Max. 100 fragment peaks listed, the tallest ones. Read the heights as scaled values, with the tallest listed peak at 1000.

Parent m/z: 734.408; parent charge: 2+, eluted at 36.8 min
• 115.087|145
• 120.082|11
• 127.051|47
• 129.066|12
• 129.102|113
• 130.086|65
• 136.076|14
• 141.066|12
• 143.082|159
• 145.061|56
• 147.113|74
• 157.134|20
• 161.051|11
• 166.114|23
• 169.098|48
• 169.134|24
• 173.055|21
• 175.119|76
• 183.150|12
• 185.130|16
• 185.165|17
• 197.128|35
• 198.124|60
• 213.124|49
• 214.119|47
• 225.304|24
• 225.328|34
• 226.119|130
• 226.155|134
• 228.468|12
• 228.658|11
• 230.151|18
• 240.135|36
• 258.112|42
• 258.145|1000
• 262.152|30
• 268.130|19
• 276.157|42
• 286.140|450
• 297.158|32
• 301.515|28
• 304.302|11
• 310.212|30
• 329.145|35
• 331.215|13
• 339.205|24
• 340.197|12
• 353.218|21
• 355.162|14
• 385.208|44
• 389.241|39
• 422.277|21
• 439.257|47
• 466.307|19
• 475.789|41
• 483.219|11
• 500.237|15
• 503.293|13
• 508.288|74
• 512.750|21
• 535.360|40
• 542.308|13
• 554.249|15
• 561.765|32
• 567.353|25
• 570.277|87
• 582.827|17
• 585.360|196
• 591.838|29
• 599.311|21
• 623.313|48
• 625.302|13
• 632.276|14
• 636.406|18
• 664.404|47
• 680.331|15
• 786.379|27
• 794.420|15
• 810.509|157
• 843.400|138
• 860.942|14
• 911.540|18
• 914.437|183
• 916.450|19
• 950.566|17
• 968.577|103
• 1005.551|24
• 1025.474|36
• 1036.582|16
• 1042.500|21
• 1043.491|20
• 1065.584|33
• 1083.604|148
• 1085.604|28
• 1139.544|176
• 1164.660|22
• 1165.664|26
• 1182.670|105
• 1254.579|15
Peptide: [+57.0215]-DLVDGTPKPVLEK
Confidence in the match: more likely than not
Alternative assignments: D[+57.0215]LVDGTPKPVLEK, less likely
The peaks do not settle the modification site.
From protein: Large ribosomal subunit protein bL12 (rplL, A0ABY6I9Y2)
Ion assignments (top candidate):
- y1+, 147.113
- y2+, 276.157
- y3+, 389.241
- y5+, 585.360
- y7+, 810.509
- y9+, 968.577
- y10+, 1083.604
- y10++, 542.308
- y11+, 1182.670
- y11++, 591.838
- b1+, 173.055
- b2+, 286.140
- b3+, 385.208
- b4+, 500.237
- y1-H2O+, 129.102
- y1-NH3+, 130.086
- y5-H2O+, 567.353
- y9-H2O+, 950.566
- y9-H2O++, 475.789
- y10-H2O+, 1065.584
- y11-H2O+, 1164.660
- y11-NH3+, 1165.664
- y11-H2O++, 582.827
- b2-H2O+, 268.130
- a1+, 145.061
- a2+, 258.145
- internal PV-CO, 169.134
- internal PV, 197.128
- internal PK, 226.155
- internal PVL, 310.212
- internal PKPV, 422.277
- internal PVLE, 439.257
- internal PKPVL, 535.360
- internal PKPVLE, 664.404

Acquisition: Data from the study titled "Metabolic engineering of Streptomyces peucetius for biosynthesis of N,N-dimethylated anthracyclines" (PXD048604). The biological material was derived from Streptomyces peucetius subsp. caesius. Digestion enzyme: trypsin. Tandem mass spectra were obtained on Q Exactive HF by means of HCD fragmentation.